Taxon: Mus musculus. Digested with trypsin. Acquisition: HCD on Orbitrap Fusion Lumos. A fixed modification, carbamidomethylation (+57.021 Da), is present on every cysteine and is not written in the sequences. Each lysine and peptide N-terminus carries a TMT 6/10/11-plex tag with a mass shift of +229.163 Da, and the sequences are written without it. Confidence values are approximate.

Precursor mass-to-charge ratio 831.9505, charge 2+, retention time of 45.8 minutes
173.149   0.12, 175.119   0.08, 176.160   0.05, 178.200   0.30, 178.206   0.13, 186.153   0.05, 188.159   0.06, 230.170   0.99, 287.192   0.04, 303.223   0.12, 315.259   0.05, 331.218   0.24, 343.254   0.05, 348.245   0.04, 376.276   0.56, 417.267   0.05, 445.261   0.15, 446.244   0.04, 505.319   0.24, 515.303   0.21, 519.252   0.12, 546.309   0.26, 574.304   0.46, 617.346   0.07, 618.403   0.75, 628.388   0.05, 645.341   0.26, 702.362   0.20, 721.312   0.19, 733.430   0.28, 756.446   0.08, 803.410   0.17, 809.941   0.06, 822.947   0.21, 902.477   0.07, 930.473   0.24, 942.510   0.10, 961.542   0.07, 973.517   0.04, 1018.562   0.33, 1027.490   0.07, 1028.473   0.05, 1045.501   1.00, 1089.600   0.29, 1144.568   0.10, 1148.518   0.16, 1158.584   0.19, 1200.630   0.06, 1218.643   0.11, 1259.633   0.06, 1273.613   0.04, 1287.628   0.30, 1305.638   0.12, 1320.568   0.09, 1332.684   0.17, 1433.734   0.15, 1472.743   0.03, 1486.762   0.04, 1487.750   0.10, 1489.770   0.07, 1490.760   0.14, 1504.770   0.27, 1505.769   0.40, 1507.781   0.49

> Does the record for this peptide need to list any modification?
The answer is no.

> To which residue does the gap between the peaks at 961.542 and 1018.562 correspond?
That is a gap of 57.020, so it matches glycine (G) (residue mass 57.021).

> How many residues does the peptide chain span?
A total of 11 residues.

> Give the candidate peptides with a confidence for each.
- TNEAGEVDLEK [99%]

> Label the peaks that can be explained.
1045.501,b8
230.170,whole tag
618.403,y3
376.276,y1
574.304,b3
1018.562,y7
1287.628,b10
1089.600,y8
733.430,y4
645.341,b4
546.309,a3
505.319,y2
331.218,b1
930.473,b7
822.947,prec-H2O++
702.362,b5
1158.584,b9
1332.684,y10
445.261,b2
303.223,a1
1218.643,y9
961.542,y6
1027.490,b8-H2O
902.477,a7
617.346,a4
1200.630,y9-H2O
1259.633,a10
417.267,a2
1028.473,b8-NH3

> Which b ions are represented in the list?
b1, b2, b3, b4, b5, b7, b8, b9 and b10.